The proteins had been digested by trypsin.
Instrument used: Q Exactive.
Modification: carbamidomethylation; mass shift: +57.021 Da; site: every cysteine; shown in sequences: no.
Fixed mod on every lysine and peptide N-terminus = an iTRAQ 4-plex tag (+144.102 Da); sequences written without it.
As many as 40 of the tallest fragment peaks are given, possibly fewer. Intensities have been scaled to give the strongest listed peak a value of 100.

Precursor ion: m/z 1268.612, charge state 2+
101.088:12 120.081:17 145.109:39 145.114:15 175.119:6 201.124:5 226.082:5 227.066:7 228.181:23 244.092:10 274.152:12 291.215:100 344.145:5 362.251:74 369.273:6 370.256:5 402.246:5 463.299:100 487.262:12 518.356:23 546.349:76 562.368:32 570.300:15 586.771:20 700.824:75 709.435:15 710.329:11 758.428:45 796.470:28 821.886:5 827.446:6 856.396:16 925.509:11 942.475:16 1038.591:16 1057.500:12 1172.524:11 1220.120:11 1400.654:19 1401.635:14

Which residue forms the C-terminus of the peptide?
Lysine, symbol K.

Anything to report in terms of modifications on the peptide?
Yes, the peptide is modified: phosphorylation on S5.

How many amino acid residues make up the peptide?
18 residues in total.

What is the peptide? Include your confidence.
{"EKPDS[Phospho]DDDLDIESFVTAK": "confident"}

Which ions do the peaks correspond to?
| m/z | ion |
|---|---|
| 120.081 | immonium F |
| 145.109 | cleaved tag |
| 201.124 | internal-VT |
| 274.152 | b1 |
| 291.215 | y1 |
| 344.145 | internal-DDL |
| 362.251 | y2 |
| 370.256 | internal-KP |
| 463.299 | y3 |
| 518.356 | a2 |
| 546.349 | b2 |
| 562.368 | y4 |
| 700.824 | b10-H3PO4++ |
| 709.435 | y5 |
| 758.428 | b4 |
| 796.470 | y6 |
| 821.886 | b12-H3PO4++ |
| 827.446 | b5-H3PO4 |
| 925.509 | y7 |
| 942.475 | b6-H3PO4 |
| 1038.591 | y8 |
| 1057.500 | b7-H3PO4 |
| 1172.524 | b8-H3PO4 |

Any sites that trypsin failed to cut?
None present.

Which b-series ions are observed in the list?
b1, b2 and b4.

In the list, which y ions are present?
y1, y2, y3, y4, y5, y6, y7 and y8.